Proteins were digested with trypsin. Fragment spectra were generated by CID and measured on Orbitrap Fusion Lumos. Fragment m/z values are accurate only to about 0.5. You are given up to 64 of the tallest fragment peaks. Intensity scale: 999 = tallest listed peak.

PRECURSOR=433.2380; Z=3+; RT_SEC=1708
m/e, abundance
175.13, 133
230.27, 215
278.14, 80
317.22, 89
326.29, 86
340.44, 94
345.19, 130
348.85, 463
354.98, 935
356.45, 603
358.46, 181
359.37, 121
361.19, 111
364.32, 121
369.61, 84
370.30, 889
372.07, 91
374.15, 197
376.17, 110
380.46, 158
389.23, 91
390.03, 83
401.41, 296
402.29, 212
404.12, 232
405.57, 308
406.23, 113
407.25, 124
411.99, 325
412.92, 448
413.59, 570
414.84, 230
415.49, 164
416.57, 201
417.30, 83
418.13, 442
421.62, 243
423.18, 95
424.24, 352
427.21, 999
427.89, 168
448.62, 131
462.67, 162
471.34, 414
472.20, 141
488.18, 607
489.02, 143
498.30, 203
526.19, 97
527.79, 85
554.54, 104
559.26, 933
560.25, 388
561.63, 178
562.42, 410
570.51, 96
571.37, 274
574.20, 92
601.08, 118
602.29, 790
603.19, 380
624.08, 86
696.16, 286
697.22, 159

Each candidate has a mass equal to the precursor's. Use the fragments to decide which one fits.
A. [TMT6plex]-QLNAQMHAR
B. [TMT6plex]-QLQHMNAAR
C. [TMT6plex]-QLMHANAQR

Answer: C

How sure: very strong, 99%
Peak assignments: 175.13 y1, 348.85 y6^2, 370.30 b4^2, 374.15 y3, 405.57 b5^2, 427.21 precursor-18^3, 462.67 b6^2, 471.34 b2, 472.20 b2 M+1, 488.18 y4, 489.02 y4 M+1, 498.30 b7^2, 559.26 y5, 560.25 y5 M+1, 562.42 b8^2, 602.29 b3, 603.19 b3 M+1